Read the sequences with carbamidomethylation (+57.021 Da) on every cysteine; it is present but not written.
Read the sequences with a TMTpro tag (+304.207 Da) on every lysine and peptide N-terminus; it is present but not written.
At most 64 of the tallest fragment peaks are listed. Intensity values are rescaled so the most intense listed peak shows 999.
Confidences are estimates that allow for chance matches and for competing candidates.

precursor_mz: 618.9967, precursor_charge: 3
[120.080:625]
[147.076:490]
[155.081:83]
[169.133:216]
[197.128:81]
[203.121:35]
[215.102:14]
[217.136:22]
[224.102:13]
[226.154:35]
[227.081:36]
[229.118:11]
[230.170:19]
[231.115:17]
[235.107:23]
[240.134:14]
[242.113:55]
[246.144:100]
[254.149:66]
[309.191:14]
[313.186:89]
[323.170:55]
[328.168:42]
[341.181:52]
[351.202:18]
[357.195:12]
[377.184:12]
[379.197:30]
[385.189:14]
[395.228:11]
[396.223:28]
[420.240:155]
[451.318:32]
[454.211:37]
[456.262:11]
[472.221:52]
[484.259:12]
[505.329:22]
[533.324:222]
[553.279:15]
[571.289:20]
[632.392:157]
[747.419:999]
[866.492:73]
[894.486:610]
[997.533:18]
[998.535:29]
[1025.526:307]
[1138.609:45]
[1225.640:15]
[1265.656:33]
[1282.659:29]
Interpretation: DLVDFMISGPVMVQ, high
Chemical formula: C77[13C]7H136N16[15N]2O24S2 | Calculated mass: 1853.9592 Da | Bonds covered: 12 of 13 | Observed mass: 1853.968 Da | Residues whose order the peaks leave open: P10-V11
Interpreted peaks: y1 at 147.076 | y2 at 246.144 | y3 at 377.184 | b1 at 420.240 | b2 at 533.324 | b3 at 632.392 | b4 at 747.419 | b5 at 894.486 | b6 at 1025.526 | b7 at 1138.609 | b8 at 1225.640 | b9 at 1282.659 | y2-NH3 at 229.118 | a2 at 505.329 | a5 at 866.492 | a6 at 997.533 | int(GP) at 155.081 | int(PV-CO) at 169.133 | int(PV) at 197.128 | int(VM-CO) at 203.121 | int(VD) at 215.102 | int(SGP-H2O) at 224.102 | int(VM) at 231.115 | int(SGP) at 242.113 | int(GPV) at 254.149 | int(PVM) at 328.168 | int(SGPV) at 341.181 | int(GPVM) at 385.189 | imm(F) at 120.080

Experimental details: Protease used: trypsin. Data acquired on Orbitrap Exploris 480. Note that fragments of known charge are reported as if singly charged.